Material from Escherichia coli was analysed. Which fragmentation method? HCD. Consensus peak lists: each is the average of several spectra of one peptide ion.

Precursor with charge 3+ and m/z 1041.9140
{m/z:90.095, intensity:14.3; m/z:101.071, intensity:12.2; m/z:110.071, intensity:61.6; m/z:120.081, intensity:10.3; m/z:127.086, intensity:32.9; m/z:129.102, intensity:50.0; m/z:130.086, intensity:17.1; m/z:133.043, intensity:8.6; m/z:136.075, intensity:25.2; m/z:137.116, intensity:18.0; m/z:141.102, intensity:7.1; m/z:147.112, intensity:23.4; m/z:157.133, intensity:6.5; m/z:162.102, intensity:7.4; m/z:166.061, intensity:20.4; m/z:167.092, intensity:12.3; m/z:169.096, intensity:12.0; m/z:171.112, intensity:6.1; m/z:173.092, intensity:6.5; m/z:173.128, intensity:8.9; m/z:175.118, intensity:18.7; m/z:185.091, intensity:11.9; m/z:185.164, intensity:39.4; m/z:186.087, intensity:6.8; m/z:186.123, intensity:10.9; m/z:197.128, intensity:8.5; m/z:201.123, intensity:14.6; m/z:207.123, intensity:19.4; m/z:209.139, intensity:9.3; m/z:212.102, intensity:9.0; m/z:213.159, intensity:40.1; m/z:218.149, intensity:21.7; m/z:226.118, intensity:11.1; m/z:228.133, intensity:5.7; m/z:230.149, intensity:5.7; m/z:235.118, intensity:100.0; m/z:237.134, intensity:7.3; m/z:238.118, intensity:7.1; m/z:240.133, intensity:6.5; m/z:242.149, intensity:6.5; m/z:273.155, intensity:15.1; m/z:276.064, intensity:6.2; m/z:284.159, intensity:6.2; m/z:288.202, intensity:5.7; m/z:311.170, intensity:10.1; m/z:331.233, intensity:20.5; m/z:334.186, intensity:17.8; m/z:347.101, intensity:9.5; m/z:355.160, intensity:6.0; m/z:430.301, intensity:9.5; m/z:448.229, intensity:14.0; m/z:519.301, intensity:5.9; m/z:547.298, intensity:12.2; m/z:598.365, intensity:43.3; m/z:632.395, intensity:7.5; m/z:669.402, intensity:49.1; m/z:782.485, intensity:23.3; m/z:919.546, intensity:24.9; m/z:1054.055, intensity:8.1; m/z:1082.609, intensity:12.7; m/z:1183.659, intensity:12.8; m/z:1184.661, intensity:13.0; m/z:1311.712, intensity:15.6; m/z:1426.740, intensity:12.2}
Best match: TKPHVNVGTIGHVDHGK[+43.0058]TTLTAAITTVLAK
Reliability: 45%
Other possibilities: TK[+43.0058]PHVNVGTIGHVDHGKTTLTAAITTVLAK, probability 10%
These differ only in where the modification sits.
Ions assigned, taking the likeliest candidate:
110.07,H immonium
129.10,y1-H2O
130.09,y1-NH3
147.11,y1
201.12,y2-NH3
218.15,y2
230.15,b2
331.23,y3
430.30,y4
632.40,y6